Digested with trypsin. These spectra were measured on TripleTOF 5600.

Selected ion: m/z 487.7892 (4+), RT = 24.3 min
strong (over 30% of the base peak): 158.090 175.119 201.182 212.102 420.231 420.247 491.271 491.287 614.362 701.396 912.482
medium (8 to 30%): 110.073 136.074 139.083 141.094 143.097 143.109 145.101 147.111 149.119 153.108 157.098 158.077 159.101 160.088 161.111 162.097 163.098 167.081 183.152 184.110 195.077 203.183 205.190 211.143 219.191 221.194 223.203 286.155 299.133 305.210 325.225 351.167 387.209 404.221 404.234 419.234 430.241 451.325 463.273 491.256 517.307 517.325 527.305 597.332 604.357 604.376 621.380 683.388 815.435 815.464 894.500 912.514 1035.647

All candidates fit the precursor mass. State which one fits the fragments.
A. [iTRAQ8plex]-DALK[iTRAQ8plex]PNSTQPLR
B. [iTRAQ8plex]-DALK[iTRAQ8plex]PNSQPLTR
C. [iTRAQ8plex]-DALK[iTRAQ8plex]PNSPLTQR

Answer: C
Ion types: b and y; matched: 8 for A, 8 for B and 10 for C.

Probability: 99%
Peak identities: [(158.090, "y1-NH3+"), (175.119, "y1+"), (286.155, "y2-NH3+"), (299.133, "internal PNS"), (305.210, "tag ion"), (404.221, "y3+"), (420.247, "b1+"), (463.273, "a2+"), (491.271, "b2+"), (517.307, "y4+"), (597.332, "y5-NH3+"), (604.357, "b3+"), (614.362, "y5+"), (683.388, "y6-H2O+"), (701.396, "y6+"), (815.435, "y7+"), (912.482, "y8+")]